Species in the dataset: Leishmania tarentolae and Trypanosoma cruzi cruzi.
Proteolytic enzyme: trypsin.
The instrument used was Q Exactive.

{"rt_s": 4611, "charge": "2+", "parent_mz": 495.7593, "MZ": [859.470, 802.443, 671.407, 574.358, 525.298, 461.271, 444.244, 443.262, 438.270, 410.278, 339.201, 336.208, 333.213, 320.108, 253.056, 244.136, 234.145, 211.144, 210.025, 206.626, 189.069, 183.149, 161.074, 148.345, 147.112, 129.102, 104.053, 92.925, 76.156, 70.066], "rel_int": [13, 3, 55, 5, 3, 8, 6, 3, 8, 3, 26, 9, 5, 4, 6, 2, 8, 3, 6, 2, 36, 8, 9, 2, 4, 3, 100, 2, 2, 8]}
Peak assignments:
147.11: y1 +K
234.15: y2 +S
333.21: y3 +V
461.27: y4 +Q
574.36: y5 +I
671.41: y6 +P
336.21: y6++
802.44: y7 +M
859.47: y8 +G
189.07: b2 +MG
320.11: b3 +M
129.10: y1-H2O
443.26: y4-H2O
444.24: y4-NH3
161.07: a2
183.15: int(PI-CO)
211.14: int(PI)
339.20: int(PIQ)
438.27: int(PIQV)
70.07: immonium P
104.05: immonium M
Rank 1: MGMPIQVSK
Reliability: firm, 99%
Other contenders: n/a
Modified residues: none | Elemental formula: C42H75N11O12S2 | Theoretical neutral mass: 989.5038 Da | Error: +0.2 ppm | Matched intensity: 92% | Backbone bonds with an ion: 8 of 8 | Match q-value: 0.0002 | Observed mass: 989.504 Da